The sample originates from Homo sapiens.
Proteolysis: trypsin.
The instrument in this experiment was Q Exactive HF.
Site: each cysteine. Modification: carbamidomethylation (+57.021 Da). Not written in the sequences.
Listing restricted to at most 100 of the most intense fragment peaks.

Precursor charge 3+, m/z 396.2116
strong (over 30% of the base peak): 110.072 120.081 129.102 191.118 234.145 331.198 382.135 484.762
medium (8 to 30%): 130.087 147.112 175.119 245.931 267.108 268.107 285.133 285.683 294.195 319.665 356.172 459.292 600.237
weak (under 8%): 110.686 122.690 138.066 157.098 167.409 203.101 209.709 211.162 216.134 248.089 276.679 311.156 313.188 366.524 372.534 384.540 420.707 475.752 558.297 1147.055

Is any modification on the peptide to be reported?
Negative.

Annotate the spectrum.
- y1, 147.11
- y2, 234.15
- y3, 331.20
- y4, 459.29
- y5++, 294.20
- y8++, 484.76
- y9++, 558.30
- y9+++, 372.53
- b3, 356.17
- b5, 600.24
- y1-H2O, 129.10
- y1-NH3, 130.09
- y2-H2O, 216.13
- y3-H2O, 313.19
- y3-H2O++, 157.10
- y5-NH3++, 285.68
- y8-H2O++, 475.75
- a2, 191.12
- int. HE, 267.11
- int. FH, 285.13
- int. HED, 382.14
- imm(H), 110.07
- imm(F), 120.08

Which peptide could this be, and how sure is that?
{"AFHEDKKPSK": 0.99}